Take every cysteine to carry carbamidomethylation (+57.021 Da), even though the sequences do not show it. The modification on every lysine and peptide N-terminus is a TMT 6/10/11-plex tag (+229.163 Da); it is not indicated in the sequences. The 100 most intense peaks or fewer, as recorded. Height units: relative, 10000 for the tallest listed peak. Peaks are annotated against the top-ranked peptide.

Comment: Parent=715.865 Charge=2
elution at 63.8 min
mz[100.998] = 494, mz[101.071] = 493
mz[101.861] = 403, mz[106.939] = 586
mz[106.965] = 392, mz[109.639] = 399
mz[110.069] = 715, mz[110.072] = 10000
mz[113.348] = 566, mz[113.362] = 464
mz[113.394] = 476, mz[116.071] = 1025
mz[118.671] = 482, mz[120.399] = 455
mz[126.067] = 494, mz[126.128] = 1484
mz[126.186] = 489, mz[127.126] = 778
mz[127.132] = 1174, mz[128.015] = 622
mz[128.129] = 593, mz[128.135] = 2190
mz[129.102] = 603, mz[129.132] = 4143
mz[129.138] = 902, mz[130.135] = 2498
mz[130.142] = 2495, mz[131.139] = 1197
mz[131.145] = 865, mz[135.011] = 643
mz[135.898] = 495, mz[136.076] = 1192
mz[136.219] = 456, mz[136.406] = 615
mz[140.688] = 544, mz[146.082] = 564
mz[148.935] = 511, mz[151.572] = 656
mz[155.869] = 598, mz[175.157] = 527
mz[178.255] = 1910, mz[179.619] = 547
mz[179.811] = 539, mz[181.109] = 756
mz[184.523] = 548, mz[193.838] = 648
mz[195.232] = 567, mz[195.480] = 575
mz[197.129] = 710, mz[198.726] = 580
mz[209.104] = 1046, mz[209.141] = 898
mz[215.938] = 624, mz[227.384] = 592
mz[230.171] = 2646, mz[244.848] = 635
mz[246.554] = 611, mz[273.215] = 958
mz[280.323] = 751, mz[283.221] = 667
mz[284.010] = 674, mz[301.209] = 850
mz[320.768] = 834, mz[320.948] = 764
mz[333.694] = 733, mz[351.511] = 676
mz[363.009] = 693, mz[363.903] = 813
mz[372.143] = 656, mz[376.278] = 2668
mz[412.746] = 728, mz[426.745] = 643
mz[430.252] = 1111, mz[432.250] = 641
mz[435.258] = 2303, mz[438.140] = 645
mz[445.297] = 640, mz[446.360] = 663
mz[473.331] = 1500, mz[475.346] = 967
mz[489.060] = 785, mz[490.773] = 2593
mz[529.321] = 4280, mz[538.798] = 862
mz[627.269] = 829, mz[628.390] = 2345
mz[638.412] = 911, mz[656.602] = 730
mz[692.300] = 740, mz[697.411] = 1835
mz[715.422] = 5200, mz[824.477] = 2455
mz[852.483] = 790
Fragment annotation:
b1 +A: 301.209
b2 +E: 430.252
b3 +V: 529.321
b4 +V: 628.390
b6 +SH: 852.483
b6++: 426.745
b7++ +Q: 490.773
b5-H2O: 697.411
b8-NH3++: 538.798
a1: 273.215
imm Q: 101.071
imm H: 110.072
whole tag: 230.171
tag reporter: 126.128
tag reporter: 127.126
tag reporter: 127.132
tag reporter: 128.129
tag reporter: 128.135
tag reporter: 129.132
tag reporter: 129.138
tag reporter: 130.135
tag reporter: 130.142
tag reporter: 131.139
tag reporter: 131.145
Interpretation: AEVVSHQIM[Oxidation]GD, 0.98
PTMs: oxidation on M9
Chemical formula: C57[13C]4H100N15[15N]O21S
From protein: Oxidoreductase FAD/NAD(P)-binding domain protein (Dhaf_4015, B8FT09)
Protein positions: 5-15
Cleavage: one end was not made by the enzyme

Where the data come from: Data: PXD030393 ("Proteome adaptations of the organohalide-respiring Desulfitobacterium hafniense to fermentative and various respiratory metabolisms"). Sampled organism(s): Desulfitobacterium hafniense DCB-2. Recorded for this sample: strain: DCB-2; material: cells; extract: OFF-Gel peptide fraction; fraction: 04. Digest: trypsin. Precursors were fragmented using HCD; instrument: Orbitrap Fusion Lumos.